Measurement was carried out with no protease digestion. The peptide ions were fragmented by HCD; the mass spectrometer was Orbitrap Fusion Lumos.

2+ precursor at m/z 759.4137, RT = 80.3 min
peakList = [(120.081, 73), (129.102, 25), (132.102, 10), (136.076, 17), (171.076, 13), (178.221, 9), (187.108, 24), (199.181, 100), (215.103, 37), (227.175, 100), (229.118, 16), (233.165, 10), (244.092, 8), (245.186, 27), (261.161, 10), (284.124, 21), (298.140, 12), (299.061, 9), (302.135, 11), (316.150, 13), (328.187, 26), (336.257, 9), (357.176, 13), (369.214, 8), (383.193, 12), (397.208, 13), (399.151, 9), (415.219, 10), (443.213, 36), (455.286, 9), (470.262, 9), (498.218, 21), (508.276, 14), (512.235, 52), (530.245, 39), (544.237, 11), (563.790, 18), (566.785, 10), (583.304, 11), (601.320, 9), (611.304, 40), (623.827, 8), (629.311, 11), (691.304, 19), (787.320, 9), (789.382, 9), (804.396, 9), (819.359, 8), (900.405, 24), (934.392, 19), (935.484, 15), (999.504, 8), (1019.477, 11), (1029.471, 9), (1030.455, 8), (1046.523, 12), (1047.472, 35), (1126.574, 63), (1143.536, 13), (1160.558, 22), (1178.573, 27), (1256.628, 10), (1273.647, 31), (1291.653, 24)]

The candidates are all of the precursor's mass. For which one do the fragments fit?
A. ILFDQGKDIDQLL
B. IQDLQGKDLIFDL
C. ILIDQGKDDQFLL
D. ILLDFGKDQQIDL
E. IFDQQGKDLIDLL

C fits best. b and y ions with a match: 5 for A, 3 for B, 10 for C, 5 for D and 4 for E.

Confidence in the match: confident
Identified fragments: 132.102 y1+, 245.186 y2+, 935.484 y8+, 1178.573 y10+, 1291.653 y11+, 227.175 b2+, 455.286 b4+, 1126.574 b10+, 563.790 b10++, 1273.647 b11+, 1046.523 y9-NH3+, 1160.558 y10-H2O+, 199.181 a2+, 229.118 int ID, 233.165 int FL-CO, 244.092 int DQ, 261.161 int FL, 357.176 int IDQ, 470.262 int LIDQ, 120.081 imm(F)